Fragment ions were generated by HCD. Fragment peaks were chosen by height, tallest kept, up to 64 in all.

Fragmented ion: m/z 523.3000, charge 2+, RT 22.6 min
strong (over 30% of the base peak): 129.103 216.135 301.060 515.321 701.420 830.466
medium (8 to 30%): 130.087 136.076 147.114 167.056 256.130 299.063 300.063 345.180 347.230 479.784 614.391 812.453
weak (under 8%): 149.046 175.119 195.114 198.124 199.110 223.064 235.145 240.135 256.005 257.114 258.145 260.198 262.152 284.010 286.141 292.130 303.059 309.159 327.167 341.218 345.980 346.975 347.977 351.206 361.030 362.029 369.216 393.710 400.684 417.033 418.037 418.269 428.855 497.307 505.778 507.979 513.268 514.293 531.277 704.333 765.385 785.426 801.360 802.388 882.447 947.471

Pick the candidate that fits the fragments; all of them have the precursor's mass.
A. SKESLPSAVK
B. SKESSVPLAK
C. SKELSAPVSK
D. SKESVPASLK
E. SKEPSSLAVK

Final answer: D, SKESVPASLK. The b and y ions that match come to 8 for A, 8 for B, 8 for C, 12 for D and 7 for E.

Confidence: secure
Peaks accounted for: y1-H2O = 129.103; y1-NH3 = 130.087; y1 = 147.114; b2-H2O = 198.124; b2-NH3 = 199.110; b2 = 216.135; internal KE-H2O = 240.135; internal PAS = 256.130; internal KE = 258.145; y2 = 260.198; b3-H2O = 327.167; b3 = 345.180; y3 = 347.230; internal PASL = 369.216; y4 = 418.269; y9^2 = 479.784; y5-H2O = 497.307; b5-H2O = 513.268; precursor-H2O^2 = 514.293; y5 = 515.321; b5 = 531.277; y6 = 614.391; y7 = 701.420; y8-H2O = 812.453; y8 = 830.466